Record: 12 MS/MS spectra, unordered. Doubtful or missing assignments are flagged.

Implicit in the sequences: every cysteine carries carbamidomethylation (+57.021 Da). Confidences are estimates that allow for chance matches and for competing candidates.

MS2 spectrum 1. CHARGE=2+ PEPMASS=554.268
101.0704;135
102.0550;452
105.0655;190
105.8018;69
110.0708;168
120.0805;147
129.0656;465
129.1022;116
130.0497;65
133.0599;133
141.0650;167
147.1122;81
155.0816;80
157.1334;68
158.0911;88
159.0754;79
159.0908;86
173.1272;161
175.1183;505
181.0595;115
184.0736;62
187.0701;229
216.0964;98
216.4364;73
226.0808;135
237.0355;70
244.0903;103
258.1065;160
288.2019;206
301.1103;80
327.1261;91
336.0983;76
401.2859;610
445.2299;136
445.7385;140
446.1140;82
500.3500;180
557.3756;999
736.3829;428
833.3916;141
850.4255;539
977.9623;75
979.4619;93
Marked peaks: none
Leading candidate: unknown

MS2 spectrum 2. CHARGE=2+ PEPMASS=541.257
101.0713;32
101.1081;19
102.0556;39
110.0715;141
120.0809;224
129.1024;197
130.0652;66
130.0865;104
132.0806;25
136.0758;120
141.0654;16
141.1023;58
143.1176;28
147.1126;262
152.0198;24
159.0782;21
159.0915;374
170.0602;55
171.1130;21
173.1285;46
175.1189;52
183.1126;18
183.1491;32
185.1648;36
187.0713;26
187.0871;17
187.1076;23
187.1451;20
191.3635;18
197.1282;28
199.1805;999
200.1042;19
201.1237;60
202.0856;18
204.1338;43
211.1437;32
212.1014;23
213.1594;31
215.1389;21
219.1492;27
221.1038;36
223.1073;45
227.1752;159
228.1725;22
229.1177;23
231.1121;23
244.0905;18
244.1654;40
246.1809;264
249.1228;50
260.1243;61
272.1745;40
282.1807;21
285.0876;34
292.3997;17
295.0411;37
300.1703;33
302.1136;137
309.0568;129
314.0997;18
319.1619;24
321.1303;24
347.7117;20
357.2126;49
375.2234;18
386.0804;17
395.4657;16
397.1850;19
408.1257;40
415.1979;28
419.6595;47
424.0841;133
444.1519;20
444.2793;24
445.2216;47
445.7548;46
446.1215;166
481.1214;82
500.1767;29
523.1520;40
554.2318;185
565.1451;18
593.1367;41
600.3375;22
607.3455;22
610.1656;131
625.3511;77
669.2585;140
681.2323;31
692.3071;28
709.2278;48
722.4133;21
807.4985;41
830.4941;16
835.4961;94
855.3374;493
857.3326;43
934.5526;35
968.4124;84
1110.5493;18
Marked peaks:
ion	m/z
y(1)	147.1126
y(2)	244.1654
y(4)	444.2793
y(7)	855.3374
b(2)	227.1752
y(1)-18	129.1024
y(1)-17	130.0865
y(7)-17^2	419.6595
a(2)	199.1805
immonium K	101.1081
immonium E	102.0556
Leading candidate: LLDS(ph)ESLPK [0.90]; or LLDSES(ph)LPK [0.05]
Same sequence; the site is what is uncertain.

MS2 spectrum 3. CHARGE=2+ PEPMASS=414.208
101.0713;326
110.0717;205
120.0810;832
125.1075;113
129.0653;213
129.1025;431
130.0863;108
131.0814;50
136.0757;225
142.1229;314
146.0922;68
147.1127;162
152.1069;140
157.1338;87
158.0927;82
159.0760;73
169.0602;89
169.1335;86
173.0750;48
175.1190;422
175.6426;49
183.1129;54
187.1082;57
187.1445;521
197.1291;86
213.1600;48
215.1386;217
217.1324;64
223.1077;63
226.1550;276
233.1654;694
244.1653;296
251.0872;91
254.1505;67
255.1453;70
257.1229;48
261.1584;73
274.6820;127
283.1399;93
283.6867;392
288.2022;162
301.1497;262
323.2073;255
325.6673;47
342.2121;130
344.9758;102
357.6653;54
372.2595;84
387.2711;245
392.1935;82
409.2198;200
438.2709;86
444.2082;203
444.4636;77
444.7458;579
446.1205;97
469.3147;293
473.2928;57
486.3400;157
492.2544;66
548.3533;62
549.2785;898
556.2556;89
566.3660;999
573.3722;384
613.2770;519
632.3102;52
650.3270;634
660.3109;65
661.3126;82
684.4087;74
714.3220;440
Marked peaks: none
Leading candidate: no peptide assigned

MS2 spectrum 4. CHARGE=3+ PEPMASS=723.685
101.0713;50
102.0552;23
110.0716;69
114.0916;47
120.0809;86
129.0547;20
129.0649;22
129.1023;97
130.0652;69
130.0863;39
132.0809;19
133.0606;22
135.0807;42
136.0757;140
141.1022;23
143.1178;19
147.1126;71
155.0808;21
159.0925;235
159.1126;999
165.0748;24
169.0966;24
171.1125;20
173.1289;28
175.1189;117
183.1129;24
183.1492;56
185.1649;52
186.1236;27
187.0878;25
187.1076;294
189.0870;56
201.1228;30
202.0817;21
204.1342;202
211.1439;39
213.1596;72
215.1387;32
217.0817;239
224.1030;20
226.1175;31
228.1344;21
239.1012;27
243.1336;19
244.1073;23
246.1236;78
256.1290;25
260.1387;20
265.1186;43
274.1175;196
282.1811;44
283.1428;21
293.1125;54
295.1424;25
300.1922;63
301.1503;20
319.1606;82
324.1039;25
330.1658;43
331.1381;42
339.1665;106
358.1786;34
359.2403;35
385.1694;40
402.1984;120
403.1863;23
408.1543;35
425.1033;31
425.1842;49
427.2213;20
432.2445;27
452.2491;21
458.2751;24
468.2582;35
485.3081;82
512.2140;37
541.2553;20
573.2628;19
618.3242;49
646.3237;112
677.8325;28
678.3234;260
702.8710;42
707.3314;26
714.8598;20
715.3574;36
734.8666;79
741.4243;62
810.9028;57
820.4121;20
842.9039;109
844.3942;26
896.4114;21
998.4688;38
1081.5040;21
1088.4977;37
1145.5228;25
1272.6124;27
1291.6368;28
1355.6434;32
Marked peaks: none
Leading candidate: no reliable match

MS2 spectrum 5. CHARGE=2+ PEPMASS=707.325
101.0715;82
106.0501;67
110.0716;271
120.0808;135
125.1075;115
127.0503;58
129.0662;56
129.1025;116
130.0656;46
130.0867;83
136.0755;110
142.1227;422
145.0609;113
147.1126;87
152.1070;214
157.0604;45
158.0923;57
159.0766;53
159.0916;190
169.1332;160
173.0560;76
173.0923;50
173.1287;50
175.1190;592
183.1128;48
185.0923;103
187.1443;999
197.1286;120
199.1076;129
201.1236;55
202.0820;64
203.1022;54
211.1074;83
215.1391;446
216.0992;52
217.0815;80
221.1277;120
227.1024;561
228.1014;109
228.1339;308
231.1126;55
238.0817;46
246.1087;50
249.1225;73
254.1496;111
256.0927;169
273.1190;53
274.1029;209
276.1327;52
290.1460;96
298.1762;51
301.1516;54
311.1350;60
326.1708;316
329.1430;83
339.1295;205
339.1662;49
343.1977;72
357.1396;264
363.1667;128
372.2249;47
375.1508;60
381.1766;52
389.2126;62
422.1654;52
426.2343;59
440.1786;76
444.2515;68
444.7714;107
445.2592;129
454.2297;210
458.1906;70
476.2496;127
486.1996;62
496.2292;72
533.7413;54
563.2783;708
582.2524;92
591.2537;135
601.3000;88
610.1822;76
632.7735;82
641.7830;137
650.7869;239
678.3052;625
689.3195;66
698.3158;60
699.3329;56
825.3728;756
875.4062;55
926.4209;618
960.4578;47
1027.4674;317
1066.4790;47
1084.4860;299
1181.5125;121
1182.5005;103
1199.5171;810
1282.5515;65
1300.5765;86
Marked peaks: none
Leading candidate: no peptide assigned

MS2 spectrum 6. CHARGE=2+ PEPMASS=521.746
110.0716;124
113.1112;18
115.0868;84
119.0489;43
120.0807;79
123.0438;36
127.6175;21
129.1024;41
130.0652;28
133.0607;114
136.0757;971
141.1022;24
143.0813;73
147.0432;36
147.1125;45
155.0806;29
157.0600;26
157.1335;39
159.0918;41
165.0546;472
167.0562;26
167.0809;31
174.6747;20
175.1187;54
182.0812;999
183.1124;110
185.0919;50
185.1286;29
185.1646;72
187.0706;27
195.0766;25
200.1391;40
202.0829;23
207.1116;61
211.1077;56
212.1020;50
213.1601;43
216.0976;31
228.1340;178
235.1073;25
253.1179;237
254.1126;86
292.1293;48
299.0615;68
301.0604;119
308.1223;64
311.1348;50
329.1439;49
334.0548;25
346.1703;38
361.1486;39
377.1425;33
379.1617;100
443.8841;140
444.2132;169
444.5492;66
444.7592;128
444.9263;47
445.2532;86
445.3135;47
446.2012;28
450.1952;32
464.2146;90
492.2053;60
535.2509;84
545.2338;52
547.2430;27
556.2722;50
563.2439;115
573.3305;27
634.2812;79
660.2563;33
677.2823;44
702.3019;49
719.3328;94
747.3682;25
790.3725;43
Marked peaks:
ion	m/z
y(1)	182.0812
y(2)	253.1179
y(4)	464.2146
y(5)	535.2509
y(2)-18	235.1073
y(4)-18	446.2012
b(2)-98	155.0806
immonium Y	136.0757
Leading candidate: AT(ph)RVANPAY [0.98]

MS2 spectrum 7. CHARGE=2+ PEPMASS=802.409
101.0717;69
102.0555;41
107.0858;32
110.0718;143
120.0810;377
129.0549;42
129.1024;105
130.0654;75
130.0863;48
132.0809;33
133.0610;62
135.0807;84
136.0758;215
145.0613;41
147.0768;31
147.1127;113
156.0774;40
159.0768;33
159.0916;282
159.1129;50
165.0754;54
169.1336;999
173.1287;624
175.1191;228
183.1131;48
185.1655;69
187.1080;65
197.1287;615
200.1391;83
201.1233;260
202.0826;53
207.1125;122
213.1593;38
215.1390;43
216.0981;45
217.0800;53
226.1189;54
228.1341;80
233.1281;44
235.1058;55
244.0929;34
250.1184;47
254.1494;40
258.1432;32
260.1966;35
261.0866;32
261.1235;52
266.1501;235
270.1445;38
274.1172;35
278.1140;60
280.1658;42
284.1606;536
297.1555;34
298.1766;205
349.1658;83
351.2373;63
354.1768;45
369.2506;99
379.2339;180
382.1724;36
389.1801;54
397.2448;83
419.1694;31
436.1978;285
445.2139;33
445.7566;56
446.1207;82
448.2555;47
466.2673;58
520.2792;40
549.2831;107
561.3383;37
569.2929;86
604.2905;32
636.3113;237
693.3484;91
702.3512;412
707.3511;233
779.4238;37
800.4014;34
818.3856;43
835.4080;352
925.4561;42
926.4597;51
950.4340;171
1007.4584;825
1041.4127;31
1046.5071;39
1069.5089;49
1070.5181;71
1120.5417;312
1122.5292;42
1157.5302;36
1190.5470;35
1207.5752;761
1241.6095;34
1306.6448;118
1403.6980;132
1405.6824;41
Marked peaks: none
Leading candidate: no confident match

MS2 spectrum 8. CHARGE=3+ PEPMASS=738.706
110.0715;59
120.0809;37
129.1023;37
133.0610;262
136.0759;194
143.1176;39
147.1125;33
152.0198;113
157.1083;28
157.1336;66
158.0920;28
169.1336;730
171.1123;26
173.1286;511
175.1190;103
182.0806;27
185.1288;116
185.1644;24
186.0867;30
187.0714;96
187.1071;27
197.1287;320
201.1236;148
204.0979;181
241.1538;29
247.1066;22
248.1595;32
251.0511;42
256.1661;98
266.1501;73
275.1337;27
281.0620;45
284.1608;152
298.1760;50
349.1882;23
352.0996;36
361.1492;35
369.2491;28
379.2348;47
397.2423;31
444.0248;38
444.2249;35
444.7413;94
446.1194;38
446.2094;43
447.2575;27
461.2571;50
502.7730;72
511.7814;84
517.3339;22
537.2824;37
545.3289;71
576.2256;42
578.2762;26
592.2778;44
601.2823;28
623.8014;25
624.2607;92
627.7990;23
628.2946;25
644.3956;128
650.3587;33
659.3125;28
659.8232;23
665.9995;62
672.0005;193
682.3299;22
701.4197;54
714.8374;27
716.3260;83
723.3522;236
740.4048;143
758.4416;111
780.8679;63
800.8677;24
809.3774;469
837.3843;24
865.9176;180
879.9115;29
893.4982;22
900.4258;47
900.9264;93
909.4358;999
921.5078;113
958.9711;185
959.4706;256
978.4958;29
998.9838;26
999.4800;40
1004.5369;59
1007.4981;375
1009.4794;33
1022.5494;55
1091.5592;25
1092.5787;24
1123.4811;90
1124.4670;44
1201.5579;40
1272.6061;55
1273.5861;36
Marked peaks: none
Leading candidate: no peptide assigned

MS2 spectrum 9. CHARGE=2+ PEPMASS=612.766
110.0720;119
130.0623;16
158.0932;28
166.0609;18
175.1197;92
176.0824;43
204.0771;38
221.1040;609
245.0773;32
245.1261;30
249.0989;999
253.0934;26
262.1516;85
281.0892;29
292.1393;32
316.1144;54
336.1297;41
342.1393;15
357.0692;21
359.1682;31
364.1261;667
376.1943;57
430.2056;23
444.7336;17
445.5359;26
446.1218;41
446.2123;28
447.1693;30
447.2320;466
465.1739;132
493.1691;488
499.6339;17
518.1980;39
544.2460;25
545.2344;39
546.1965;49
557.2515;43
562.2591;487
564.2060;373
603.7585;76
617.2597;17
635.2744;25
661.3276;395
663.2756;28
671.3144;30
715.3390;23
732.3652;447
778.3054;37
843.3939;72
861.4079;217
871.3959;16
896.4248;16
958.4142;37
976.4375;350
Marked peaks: none
Leading candidate: no confident match

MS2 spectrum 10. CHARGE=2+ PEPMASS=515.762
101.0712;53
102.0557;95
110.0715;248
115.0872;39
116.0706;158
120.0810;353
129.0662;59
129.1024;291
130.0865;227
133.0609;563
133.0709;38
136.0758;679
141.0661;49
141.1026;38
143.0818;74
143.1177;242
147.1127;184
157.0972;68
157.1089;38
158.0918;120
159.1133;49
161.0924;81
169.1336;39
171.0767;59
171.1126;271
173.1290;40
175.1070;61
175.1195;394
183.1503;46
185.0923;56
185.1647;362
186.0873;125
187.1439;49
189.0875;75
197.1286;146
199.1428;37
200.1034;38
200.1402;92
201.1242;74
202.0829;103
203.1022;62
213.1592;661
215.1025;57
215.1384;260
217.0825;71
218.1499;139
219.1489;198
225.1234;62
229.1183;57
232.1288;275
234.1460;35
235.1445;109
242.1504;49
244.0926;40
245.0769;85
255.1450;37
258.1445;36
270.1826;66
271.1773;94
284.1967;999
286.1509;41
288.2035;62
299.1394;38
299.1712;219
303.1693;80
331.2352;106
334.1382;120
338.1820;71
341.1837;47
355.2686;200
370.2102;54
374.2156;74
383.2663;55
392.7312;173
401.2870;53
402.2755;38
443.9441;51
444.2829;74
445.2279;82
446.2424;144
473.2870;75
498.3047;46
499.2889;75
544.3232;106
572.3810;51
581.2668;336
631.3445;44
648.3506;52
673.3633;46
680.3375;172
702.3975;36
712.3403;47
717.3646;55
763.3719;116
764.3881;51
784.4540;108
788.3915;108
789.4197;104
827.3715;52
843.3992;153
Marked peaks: none
Leading candidate: no reliable match

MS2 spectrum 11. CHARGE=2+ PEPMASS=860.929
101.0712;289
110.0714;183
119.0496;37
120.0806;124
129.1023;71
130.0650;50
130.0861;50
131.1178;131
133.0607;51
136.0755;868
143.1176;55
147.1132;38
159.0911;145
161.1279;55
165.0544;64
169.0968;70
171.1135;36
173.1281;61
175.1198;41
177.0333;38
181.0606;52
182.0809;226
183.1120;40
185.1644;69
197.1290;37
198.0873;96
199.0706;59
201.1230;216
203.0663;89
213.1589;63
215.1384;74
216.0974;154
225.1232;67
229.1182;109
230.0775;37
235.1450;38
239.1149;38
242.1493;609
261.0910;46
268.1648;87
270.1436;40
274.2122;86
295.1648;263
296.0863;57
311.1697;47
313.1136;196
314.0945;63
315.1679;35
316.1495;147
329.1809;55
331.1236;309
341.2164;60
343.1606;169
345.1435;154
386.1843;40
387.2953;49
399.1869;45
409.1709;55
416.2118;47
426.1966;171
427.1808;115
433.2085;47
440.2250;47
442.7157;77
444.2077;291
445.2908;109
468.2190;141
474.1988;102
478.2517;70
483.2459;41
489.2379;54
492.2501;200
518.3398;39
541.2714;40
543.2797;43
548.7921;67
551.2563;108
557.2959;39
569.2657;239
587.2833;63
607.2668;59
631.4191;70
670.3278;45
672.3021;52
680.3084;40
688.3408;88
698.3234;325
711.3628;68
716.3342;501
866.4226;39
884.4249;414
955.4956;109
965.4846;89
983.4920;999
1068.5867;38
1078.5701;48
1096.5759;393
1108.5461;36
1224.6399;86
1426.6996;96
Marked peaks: none
Leading candidate: unassigned

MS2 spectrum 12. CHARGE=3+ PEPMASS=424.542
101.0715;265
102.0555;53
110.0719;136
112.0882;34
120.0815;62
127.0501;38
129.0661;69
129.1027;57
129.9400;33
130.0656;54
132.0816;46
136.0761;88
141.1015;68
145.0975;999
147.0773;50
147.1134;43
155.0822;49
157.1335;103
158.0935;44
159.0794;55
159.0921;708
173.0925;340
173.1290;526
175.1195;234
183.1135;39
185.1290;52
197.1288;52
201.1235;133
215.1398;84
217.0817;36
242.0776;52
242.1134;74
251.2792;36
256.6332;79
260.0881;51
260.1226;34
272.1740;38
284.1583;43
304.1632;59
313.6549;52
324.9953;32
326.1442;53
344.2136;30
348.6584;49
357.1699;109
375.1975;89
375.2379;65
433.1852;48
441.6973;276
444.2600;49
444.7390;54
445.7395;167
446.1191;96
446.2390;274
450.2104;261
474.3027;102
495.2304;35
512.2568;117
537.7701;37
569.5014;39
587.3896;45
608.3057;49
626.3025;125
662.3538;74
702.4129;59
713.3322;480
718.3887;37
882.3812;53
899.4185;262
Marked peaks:
ion	m/z
y(4)	626.3025
y(4)^2	313.6549
y(5)	713.3322
y(5)^2	357.1699
y(6)^2	450.2104
y(5)-17^2	348.6584
y(6)-17	882.3812
y(6)-17^2	441.6973
immonium E	102.0555
immonium R-17	112.0882
Leading candidate: EELWSKRS(ph)R as its M+1 isotope [0.95]

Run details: Species of origin: Oryza sativa. The study asks how the rice NAC transcription factor ONAC023 is moved into the nucleus under drought and heat stress. Anti-FLAG immunoprecipitation followed by mass spectrometry was done on seedlings of a line overexpressing FLAG-tagged ONAC023 and on wild-type seedlings, after drought or heat stress, in two repeats, to find interacting proteins. The mass spectrometer used for acquisition was LTQ Orbitrap Velos.